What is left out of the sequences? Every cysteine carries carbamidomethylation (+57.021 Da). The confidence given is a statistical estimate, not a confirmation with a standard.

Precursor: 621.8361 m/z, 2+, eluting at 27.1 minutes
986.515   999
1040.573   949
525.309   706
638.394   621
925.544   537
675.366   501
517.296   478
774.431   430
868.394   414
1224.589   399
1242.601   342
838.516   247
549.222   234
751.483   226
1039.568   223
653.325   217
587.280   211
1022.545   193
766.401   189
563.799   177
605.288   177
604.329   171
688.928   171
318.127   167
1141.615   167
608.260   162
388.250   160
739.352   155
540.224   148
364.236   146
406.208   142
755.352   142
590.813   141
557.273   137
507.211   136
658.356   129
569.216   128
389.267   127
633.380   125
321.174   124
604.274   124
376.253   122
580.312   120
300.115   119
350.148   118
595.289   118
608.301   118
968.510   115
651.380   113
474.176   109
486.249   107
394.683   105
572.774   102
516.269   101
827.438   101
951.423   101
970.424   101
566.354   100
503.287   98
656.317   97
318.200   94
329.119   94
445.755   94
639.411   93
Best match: TTDSSILHIQK
Probability correct: 0.99
PTMs: none; Elemental formula: C53H91N15O19; Theoretical neutral mass: 1241.6616 Da; Precursor neutral mass: 1241.658 Da; Order not fixed by the main ion series: Q10-K11
Peak assignments:
- y9, 1040.573
- y4, 525.309
- y5, 638.394
- y8, 925.544
- y7, 838.516
- y6, 751.483
- y9-H2O, 1022.545
- b6, 605.288
- b3, 318.127
- y10, 1141.615
- y3, 388.250
- int. ILH, 364.236
- b3-H2O, 300.115
- b9, 968.510
- b5-H2O, 474.176

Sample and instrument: The protease here was trypsin. The instrument used was timsTOF Pro.